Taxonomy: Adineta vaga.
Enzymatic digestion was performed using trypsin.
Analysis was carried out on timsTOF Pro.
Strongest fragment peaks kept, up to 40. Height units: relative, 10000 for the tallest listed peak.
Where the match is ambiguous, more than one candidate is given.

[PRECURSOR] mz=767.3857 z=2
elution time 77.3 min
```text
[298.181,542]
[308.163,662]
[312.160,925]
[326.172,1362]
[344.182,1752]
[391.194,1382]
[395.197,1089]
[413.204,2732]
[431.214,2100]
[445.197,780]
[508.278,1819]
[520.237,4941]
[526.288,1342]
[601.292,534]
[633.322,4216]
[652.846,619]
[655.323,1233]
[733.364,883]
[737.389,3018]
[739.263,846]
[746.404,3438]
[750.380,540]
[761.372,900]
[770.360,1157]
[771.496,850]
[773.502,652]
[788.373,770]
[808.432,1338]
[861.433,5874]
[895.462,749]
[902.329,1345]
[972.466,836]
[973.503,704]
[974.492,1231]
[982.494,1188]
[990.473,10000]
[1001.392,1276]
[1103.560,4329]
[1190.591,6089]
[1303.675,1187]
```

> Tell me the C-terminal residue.
R, that is, arginine.

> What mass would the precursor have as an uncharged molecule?
With 1.00728 as the proton mass, (m/z − 1.00728) × 2 = 1532.757 Da.

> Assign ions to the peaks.
- b_3-H2O, 326.172
- b_3, 344.182
- y_3, 391.194
- b_4-H2O, 413.204
- b_4, 431.214
- SLED internal, 445.197
- y_4, 520.237
- b_5-H2O, 526.288
- y_5, 633.322
- y_6, 746.404
- b_7-H2O, 770.360
- b_7, 788.373
- y_7, 861.433
- y_8-H2O, 972.466
- y_8, 990.473
- y_9, 1103.560
- y_10, 1190.591
- y_11, 1303.675

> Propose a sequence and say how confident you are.
ETISLEDLIESER
How sure: 99%